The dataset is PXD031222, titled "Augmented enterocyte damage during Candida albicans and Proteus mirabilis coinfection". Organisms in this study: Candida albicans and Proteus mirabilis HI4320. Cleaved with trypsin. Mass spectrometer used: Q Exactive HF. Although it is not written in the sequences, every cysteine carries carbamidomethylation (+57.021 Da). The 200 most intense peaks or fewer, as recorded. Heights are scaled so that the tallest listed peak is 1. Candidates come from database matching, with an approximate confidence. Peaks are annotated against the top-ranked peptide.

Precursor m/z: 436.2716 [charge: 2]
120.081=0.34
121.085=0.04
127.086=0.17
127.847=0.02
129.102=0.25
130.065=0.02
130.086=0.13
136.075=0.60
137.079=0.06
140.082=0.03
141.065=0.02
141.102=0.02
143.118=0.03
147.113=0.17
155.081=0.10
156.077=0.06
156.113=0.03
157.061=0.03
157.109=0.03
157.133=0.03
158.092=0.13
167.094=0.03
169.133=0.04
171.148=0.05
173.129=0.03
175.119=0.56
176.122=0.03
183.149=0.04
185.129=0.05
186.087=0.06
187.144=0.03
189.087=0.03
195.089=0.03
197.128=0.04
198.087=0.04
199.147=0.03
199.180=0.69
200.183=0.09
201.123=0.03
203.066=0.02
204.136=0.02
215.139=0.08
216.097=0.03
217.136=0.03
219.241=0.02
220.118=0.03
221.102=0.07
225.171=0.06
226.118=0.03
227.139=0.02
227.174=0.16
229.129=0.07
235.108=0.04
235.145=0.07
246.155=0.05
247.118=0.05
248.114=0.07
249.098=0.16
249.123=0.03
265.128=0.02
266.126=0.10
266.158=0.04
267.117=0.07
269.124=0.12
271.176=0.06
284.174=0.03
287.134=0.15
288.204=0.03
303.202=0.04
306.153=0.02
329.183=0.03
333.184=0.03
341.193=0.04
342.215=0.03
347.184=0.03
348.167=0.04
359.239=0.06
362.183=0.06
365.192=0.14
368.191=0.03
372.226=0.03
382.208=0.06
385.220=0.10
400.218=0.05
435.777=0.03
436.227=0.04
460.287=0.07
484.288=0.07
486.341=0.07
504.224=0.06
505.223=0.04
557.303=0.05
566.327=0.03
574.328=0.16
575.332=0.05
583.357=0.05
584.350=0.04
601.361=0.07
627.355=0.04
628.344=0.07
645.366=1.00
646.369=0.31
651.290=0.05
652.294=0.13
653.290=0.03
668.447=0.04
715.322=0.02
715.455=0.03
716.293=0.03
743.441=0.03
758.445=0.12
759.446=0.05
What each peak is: 175.119 [y1], 246.155 [y2], 359.239 [y3], 460.287 [y4], 574.328 [y5], 645.366 [y6], 758.445 [y7], 227.174 [b2], 157.109 [y1-H2O], 158.092 [y1-NH3], 229.129 [y2-NH3], 342.215 [y3-NH3], 557.303 [y5-NH3], 627.355 [y6-H2O], 628.344 [y6-NH3], 199.180 [a2], 269.124 [int. ANT-H2O], 287.134 [int. ANT], 329.183 [int. NTL], 400.218 [int. IANT], 176.122 [y1 M+1], 200.183 [a2 M+1], 575.332 [y5 M+1], 646.369 [y6 M+1], 759.446 [y7 M+1]
Call: LIANTLAR (confidence 50%); LIANTIAR (confidence 50%)
I/L variants: identical fragment masses.
Measured neutral mass: 870.529 Da